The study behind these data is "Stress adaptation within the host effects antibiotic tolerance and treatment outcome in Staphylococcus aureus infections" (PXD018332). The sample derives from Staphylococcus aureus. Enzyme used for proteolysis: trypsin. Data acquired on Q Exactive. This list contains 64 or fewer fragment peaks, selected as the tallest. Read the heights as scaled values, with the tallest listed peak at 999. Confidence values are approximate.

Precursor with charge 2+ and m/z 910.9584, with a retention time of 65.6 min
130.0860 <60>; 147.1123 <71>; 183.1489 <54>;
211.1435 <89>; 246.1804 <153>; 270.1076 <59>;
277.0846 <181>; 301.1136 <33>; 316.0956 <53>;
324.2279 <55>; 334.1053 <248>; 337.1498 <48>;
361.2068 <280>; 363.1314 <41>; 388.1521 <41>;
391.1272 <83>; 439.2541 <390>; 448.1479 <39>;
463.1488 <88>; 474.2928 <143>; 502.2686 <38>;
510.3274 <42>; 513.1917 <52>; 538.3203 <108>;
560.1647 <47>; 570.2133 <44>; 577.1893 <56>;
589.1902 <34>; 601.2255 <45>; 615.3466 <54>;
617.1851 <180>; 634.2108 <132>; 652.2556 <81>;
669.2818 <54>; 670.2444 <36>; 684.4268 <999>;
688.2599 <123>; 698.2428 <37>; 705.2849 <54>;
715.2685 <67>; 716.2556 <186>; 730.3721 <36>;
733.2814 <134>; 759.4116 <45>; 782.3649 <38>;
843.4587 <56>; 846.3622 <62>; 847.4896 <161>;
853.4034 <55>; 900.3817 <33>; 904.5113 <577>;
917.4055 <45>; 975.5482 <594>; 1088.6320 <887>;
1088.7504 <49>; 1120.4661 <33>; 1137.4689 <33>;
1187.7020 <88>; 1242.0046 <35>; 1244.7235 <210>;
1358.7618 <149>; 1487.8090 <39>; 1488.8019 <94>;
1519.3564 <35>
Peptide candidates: {"DAM(ox)ENGVLAGYPLIDVK": "99%"}
Share of listed intensity explained: 88% | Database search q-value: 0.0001 | Source protein: Elongation factor G (fusA, P68790) | Stretches of unproven order: D1-M3, P12-L13
Fragment assignments: 684.4268 is y6, 1088.6320 is y10, 975.5482 is y9, 904.5113 is y8, 439.2541 is int. PLID, 361.2068 is y3, 334.1053 is b3, 1244.7235 is y12, 716.2556 is b7-NH3, 277.0846 is int. M(ox)E, 617.1851 is b6-NH3, 847.4896 is y7, 246.1804 is y2, 1358.7618 is y13, 474.2928 is y4, 733.2814 is b7, 634.2108 is b6, 538.3203 is int. PLIDV, 211.1435 is int. PL, 463.1488 is b4, 1187.7020 is y11, 391.1272 is int. M(ox)EN, 147.1123 is y1, 715.2685 is b7-H2O, 846.3622 is b8, 130.0860 is y1-NH3, 270.1076 is b3-CH4SO, 577.1893 is b5, 853.4034 is b9-CH4SO, 324.2279 is int. PLI, 669.2818 is b7-CH4SO, 183.1489 is int. PL-CO, 705.2849 is a7, 316.0956 is b3-H2O, 513.1917 is b5-CH4SO, 560.1647 is b5-NH3, 917.4055 is b9, 570.2133 is b6-CH4SO, 1487.8090 is y14, 448.1479 is int. M(ox)ENG, 782.3649 is b8-CH4SO, 1120.4661 is b11-NH3, 301.1136 is int. ENG, 900.3817 is b9-NH3